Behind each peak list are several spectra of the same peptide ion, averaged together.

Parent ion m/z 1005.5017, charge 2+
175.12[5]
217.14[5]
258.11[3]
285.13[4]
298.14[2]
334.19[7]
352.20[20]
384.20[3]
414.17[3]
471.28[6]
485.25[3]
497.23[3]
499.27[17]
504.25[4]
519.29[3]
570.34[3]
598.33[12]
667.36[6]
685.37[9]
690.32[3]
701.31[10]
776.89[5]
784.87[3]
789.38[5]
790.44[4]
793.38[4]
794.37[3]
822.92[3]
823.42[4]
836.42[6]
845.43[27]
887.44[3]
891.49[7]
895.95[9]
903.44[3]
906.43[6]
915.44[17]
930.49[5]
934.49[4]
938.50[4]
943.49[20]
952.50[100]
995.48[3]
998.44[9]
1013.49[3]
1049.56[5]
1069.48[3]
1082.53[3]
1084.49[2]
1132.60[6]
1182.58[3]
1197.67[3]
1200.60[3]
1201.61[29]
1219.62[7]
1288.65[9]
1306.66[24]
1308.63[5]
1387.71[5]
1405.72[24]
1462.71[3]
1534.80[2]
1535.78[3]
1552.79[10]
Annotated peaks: y5 = 519.29 | y8 = 790.44 | y9 = 891.49 | y11 = 1049.56 | b3 = 352.20 | b4 = 499.27 | b5 = 598.33 | b6 = 685.37 | y12-CH4SO = 1132.60 | b3-H2O = 334.19 | b6-H2O = 667.36 | a4 = 471.28 | a5 = 570.34
Possible peptides: {"ITHFVSS[Acetyl]M[Oxidation]GTTGTITGVSR": "99%"}
Molecular formula: C85H140N24O30S
Calculated mass: 2008.9888 Da
Cleavages seen: 8 of 18
Protein match: Cysteine synthase B (cysM, P16703)
Species: Escherichia coli

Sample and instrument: This one is from Escherichia coli. Which fragmentation method? HCD.